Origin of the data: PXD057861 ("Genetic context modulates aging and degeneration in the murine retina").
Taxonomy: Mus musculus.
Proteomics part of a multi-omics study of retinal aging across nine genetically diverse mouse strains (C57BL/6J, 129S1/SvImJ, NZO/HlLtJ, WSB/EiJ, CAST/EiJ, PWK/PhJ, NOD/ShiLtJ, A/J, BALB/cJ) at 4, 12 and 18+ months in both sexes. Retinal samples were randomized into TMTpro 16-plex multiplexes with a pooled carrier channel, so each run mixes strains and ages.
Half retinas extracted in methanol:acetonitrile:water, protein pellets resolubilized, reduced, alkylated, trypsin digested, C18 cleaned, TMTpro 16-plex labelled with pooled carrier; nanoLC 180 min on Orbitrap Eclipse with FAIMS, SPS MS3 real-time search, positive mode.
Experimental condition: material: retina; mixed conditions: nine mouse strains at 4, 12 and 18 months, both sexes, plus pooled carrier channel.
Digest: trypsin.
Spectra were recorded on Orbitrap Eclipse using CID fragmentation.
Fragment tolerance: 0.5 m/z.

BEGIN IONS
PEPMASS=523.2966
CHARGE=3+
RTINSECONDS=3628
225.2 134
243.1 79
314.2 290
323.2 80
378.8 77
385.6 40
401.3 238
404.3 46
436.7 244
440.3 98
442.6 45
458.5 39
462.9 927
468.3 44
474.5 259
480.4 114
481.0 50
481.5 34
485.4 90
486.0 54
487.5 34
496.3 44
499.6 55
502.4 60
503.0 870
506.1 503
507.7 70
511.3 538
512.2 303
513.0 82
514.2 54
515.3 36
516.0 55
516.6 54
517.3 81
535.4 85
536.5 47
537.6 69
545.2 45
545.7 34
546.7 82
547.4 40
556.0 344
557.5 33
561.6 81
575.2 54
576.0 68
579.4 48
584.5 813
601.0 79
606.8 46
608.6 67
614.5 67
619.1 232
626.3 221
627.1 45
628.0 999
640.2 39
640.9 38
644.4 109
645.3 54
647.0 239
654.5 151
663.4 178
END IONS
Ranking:
1. (ac)-SLASGSVPAAPHK(tmtpro) - near certain
Modified residues: acetylation on the N-terminus and a TMTpro tag on K13 | Calculated mass: 1566.8690 Da | Error: -0.7 ppm | Matched intensity: 47% | Bond coverage: 5 of 12 | From protein: Microtubule-associated protein 4 (Map4, P27546) | Location: 713-725 | Taxon: Mus musculus | Neutral mass: 1566.868 Da
Peak identities: 462.9 = y6(2+), 556.0 = y8(2+), 584.5 = y9(2+), 628.0 = y10(2+), 663.4 = y11(2+), 243.1 = b2, 314.2 = b3, 401.3 = b4, 644.4 = b7, 619.1 = y10-H2O(2+), 225.2 = b2-H2O, 440.3 = b5-H2O, 626.3 = b7-H2O, 627.1 = b7-H2O isotope, 645.3 = b7 isotope